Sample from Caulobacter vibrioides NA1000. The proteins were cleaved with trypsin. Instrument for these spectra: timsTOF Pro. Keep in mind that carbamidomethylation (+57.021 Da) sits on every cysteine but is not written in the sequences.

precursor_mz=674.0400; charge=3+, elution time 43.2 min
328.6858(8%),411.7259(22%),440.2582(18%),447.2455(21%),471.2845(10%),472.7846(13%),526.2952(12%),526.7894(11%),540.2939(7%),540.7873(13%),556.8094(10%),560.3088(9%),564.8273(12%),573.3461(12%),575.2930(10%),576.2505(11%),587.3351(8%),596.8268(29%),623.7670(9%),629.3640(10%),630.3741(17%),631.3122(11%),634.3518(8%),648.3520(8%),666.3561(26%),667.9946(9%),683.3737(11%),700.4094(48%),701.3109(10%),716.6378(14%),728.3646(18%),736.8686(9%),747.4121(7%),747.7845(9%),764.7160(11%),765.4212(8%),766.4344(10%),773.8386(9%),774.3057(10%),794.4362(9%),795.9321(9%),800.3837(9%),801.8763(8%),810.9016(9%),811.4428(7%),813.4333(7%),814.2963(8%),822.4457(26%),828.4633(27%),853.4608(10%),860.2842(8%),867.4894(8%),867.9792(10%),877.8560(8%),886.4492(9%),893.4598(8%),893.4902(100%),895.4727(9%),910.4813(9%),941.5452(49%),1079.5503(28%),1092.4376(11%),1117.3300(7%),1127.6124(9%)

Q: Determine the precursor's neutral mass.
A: Neutral mass: 2019.098 Da; formula: (m/z − 1.00728) × 3.

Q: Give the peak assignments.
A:
| m/z | ion |
|---|---|
| 411.7259 | b8++ |
| 440.2582 | b4 |
| 447.2455 | b9++ |
| 471.2845 | y8++ |
| 540.2939 | b10++ |
| 596.8268 | b11++ |
| 629.3640 | y5 |
| 648.3520 | b6-H2O |
| 666.3561 | b6 |
| 683.3737 | y6-NH3 |
| 700.4094 | y6 |
| 747.4121 | b7-H2O |
| 765.4212 | b7 |
| 811.4428 | y7-NH3 |
| 822.4457 | b8 |
| 828.4633 | y7 |
| 893.4902 | b9 |
| 941.5452 | y8 |
| 1079.5503 | b10 |
| 1127.6124 | y9 |

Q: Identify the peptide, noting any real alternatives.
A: RPSVPEVGAWLQANNLLR (confident)

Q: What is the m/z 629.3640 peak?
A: The peak at m/z 629.3640 is assigned to y5, which represents the last 5 residues (NNLLR), charge 1+.